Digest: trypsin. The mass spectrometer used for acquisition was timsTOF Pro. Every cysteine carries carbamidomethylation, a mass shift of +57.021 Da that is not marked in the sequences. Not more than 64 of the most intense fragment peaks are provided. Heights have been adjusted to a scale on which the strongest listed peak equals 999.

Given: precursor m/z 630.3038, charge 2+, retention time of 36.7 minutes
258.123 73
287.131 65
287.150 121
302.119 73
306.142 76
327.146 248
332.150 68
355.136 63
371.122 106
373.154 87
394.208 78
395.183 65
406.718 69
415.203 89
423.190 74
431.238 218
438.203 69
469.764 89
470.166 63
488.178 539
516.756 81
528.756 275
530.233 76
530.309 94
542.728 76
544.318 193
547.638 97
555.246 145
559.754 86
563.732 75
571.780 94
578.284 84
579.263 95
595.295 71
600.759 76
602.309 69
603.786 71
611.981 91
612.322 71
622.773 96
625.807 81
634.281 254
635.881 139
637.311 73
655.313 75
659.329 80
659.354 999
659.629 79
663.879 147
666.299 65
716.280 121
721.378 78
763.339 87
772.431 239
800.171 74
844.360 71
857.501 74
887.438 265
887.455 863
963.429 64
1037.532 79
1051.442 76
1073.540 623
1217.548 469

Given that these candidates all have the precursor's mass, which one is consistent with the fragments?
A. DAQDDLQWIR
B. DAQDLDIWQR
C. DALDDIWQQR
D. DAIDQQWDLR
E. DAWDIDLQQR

E; DAWDIDLQQR. For the b and y ions, the match counts are 1 for A, 1 for B, 2 for C, 1 for D and 9 for E.

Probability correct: 99%
Ion assignments:
  431.238 y_3
  544.318 y_4
  659.354 y_5
  772.431 y_6
  887.455 y_7
  1073.540 y_8
  373.154 b_3
  488.178 b_4
  716.280 b_6
  528.756 y_8-NH3^2
  355.136 b_3-H2O
  470.166 b_4-H2O
  258.123 int. AW